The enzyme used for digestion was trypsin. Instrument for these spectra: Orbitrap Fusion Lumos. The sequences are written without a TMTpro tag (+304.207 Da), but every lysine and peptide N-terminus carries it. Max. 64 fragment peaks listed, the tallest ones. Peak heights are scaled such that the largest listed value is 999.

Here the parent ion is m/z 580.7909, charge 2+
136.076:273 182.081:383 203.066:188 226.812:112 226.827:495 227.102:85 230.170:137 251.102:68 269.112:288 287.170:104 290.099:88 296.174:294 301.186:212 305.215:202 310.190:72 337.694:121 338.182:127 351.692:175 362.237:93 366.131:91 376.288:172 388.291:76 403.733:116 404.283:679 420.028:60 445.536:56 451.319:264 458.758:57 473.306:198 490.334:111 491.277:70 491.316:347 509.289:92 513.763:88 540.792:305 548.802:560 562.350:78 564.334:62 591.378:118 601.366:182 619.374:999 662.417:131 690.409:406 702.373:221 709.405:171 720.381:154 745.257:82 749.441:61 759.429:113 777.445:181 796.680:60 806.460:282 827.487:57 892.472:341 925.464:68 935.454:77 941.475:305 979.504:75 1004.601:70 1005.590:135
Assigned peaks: 182.081 -> y1 +Y, 269.112 -> y2 +S, 404.283 -> b1 +V, 491.316 -> b2 +S, 619.374 -> b3 +Q, 690.409 -> b4 +A, 777.445 -> b5 +S, 892.472 -> b6 +D, 979.504 -> b7 +S, 251.102 -> y2-18, 366.131 -> y3-18, 473.306 -> b2-18, 601.366 -> b3-18, 759.429 -> b5-18, 376.288 -> a1, 591.378 -> a3, 662.417 -> a4, 203.066 -> internal SD, 290.099 -> internal SDS, 136.076 -> Y immonium, 305.215 -> whole tag
Top candidate: VSQASDSY, probability 0.99
Mods: only the fixed ones
Elemental formula: C43[13C]7H78N10[15N]2O19
Monoisotopic mass: 1159.5682 Da
Error: -0.8 ppm
Explained intensity: 49%
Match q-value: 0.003
Precursor neutral mass: 1159.567 Da
Cleavage: one end was not made by the enzyme
Stretches of unproven order: none